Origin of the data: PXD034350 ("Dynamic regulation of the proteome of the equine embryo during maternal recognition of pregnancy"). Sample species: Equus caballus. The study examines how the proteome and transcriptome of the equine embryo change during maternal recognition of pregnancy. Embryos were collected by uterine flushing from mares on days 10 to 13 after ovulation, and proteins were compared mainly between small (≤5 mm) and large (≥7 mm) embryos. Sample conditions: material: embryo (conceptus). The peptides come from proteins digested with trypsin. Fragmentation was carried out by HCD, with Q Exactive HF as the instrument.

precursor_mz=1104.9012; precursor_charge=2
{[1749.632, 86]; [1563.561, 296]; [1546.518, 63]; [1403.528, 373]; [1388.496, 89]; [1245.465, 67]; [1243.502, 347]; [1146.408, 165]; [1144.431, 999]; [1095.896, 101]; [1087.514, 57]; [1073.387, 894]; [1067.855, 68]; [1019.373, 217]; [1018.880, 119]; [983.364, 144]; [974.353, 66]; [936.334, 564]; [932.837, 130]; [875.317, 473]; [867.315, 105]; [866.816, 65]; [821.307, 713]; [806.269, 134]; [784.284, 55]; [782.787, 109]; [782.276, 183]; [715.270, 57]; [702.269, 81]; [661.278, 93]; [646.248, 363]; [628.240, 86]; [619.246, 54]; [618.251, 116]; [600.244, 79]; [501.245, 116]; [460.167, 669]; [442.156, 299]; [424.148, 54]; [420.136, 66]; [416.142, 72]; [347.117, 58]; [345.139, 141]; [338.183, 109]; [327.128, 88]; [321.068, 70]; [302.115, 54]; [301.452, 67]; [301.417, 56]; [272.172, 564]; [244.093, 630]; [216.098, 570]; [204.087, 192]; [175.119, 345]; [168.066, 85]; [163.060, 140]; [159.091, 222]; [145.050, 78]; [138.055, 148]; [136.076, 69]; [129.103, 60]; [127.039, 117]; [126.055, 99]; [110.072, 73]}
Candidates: {"[+57.0215]-DATDWC[+57.0215]C[+57.0215]VAHDC[+57.0215]C[+57.0215]YYR": "80%", "D[+57.0215]ATDWC[+57.0215]C[+57.0215]VAHDC[+57.0215]C[+57.0215]YYR": "10%"}
The peaks do not settle the modification site.
Source protein: Phospholipase A2 (PLA2G2A, A0A9L0RFD9); Organism: Equus caballus
Assigned peaks (top candidate): 1144.431: y8 | 1073.387: y7 | 821.307: y5 | 460.167: b4 | 244.093: b2 | 216.098: a2 | 936.334: y6 | 875.317: y12^2 | 1403.528: y10 | 646.248: b5 | 1243.502: y9 | 175.119: y1 | 442.156: b4-H2O | 1563.561: y11 | 159.091: immonium W | 1019.373: y15^2 isotope | 782.276: y11^2 | 983.364: y14^2 | 345.139: b3 | 806.269: b6 | 932.837: y13^2 | 1018.880: y15^2 | 501.245: y3 | 618.251: a5 | 338.183: y2 | 867.315: y12-NH3^2 isotope | 1095.896: precursor-H2O^2 | 661.278: y4 | 1388.496: b11 | 327.128: b3-H2O | 628.240: b5-H2O | 1749.632: y12 | 702.269: y10^2 | 110.072: immonium H | 321.068: int(C[+57.0215]C[+57.0215]) | 136.076: immonium Y | 420.136: int(C[+57.0215]C[+57.0215]V) | 974.353: y14-H2O^2 | 866.816: y12-NH3^2 | 1546.518: y11-NH3 | 347.117: int(WC[+57.0215]) | 302.115: int(DW)